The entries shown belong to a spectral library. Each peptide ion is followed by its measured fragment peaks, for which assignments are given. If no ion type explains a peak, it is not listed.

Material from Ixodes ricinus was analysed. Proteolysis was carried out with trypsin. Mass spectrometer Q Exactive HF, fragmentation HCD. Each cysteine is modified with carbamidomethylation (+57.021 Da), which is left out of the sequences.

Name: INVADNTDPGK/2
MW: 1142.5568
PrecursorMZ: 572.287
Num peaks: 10
129.102 15 y1-18
186.123 18 y2-18
211.108 13 b2-17
228.135 86 b2
301.187 100 y3
327.202 14 b3
746.329 12 y7
817.364 33 y8
916.429 12 y9
1030.474 13 y10
Est. probability: 99%

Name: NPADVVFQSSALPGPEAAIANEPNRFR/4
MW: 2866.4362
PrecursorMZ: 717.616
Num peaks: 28
101.071 4 Q immonium
120.081 10 F immonium
155.082 4 internal PG
175.119 4 y1
276.134 8 internal FQ
398.169 5 b4
480.213 3 b5-17
495.588 3 y13(3+)
497.235 8 b5
523.252 4 internal PGPEAA
546.949 7 y15(3+)
596.304 19 b6
629.837 9 y11(2+)
689.382 5 y5
694.357 3 y12(2+)
742.882 7 y13(2+)
743.381 10 b7
771.398 17 y14(2+)
811.405 11 y15-17(2+)
819.923 100 y15(2+)
871.424 4 b8
876.459 5 y16(2+)
876.964 6 y16(2+) isotope
911.974 4 y17(2+)
912.479 5 y17(2+) isotope
986.494 4 y8-17
999.007 5 y19(2+)
1027.482 3 b10-18
Est. probability: 98%

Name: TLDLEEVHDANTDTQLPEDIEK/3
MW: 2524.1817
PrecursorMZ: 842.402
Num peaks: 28
101.071 7 Q immonium
110.071 3 H immonium
147.113 5 y1
187.144 100 a2
201.124 8 internal LD-28
215.139 28 b2
217.081 3 internal TD
229.118 7 internal LD
230.113 6 internal TQ
253.093 4 internal HD
258.146 5 y2-18
276.156 6 y2
330.166 29 b3
342.130 21 internal PED
358.160 5 internal DLE
365.685 8 y6(2+)
389.239 8 y3
455.214 10 internal LPED
487.202 5 internal DLEE
504.268 9 y4
584.257 9 internal PEDIE
633.305 3 y5
730.362 83 y6
863.402 4 y15(2+)
1072.553 7 y9
1123.532 4 b10
1156.037 5 y20(2+)
1237.570 4 b11
Est. probability: 99%